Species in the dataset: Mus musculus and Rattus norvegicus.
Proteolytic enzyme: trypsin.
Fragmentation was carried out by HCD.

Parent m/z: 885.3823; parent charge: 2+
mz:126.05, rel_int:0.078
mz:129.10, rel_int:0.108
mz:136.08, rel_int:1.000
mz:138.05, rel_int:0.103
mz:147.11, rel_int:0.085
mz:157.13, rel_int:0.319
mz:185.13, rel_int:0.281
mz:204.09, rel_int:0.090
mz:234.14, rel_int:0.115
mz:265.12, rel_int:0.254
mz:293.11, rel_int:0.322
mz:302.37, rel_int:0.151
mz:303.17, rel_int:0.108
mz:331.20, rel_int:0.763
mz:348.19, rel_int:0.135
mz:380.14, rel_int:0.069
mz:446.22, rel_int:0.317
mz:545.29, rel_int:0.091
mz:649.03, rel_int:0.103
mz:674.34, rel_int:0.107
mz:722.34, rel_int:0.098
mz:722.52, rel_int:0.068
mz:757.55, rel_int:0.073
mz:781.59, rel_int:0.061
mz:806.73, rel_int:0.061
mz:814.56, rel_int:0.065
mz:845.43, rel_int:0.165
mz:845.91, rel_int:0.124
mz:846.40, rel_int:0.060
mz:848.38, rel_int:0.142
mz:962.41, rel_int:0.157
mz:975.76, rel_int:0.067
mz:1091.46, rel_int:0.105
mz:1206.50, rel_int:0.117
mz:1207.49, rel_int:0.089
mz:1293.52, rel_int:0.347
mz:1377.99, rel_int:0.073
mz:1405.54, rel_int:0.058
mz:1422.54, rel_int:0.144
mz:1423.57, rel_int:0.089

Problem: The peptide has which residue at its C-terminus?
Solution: K, lysine.

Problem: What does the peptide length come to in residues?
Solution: It contains 15 residues.

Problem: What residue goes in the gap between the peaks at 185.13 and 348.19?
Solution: The gap comes to 163.06. The residue that fits is tyrosine (Y), residue mass 163.06.

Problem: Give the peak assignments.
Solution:
| m/z | ion |
|---|---|
| 129.10 | y1-18 |
| 136.08 | imm. Y |
| 147.11 | y1 |
| 157.13 | a2 |
| 185.13 | b2 |
| 234.14 | y2 |
| 265.12 | YE-28 internal |
| 293.11 | YE internal |
| 331.20 | y3 |
| 348.19 | b3 |
| 380.14 | YES internal |
| 446.22 | y4 |
| 545.29 | y5 |
| 674.34 | y6 |
| 848.38 | y7 |
| 962.41 | y8 |
| 1091.46 | y9 |
| 1206.50 | y10 |
| 1207.49 | y10 13C |
| 1293.52 | y11 |
| 1405.54 | y12-17 |
| 1422.54 | y12 |

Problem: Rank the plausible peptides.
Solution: ALYESDENC(pam)EVDPSK, fairly confident, 90%